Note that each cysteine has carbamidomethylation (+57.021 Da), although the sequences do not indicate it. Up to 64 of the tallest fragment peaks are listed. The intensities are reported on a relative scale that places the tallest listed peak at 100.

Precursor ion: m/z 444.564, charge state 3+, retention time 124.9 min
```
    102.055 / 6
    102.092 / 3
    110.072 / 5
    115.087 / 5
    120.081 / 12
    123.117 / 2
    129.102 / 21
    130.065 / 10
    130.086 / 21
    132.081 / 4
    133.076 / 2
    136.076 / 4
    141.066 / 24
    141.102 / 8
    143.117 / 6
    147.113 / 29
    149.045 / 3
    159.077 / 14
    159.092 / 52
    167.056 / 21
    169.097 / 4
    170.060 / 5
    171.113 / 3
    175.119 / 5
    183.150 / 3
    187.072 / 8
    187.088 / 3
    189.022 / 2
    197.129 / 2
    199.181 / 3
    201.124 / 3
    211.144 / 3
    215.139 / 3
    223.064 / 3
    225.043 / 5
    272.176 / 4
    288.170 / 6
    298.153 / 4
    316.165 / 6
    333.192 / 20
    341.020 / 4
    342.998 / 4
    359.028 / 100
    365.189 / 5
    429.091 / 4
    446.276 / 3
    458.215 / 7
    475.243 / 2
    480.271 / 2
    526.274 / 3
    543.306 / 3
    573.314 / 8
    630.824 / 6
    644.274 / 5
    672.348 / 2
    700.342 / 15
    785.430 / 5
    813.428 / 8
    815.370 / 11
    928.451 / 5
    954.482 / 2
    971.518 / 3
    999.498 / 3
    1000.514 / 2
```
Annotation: imm(E) = 102.055 | y1-H2O = 129.102 | y1-NH3 = 130.086 | y1 = 147.113 | a2 = 159.077 | imm(W) = 159.092 | b2 = 187.072 | y2-NH3 = 316.165 | y2 = 333.192 | y3 = 446.276 | int DWR = 458.215 | y7++ = 480.271 | y8++ = 573.314 | y9++ = 630.824 | b5 = 644.274 | y6-H2O = 785.430 | b8 = 999.498
Putative peptide: ADWRDIEIWK
Confidence in the match: high
Also possible: none found
Chemical formula: C62H90N16O17; Theoretical neutral mass: 1330.6670 Da; Intensity explained: 39%; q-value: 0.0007; Protein match: RRM domain-containing protein (rbmx-2, Q18318); Residues: 259-268; Protein's organism: Caenorhabditis elegans; Observed mass: 1330.670 Da; Order taken from the database: R4-D5, I6-E7

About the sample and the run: Organisms in this study: Caenorhabditis elegans and Homo sapiens. Cleavage enzyme: trypsin. Measured on Q Exactive HF (HCD).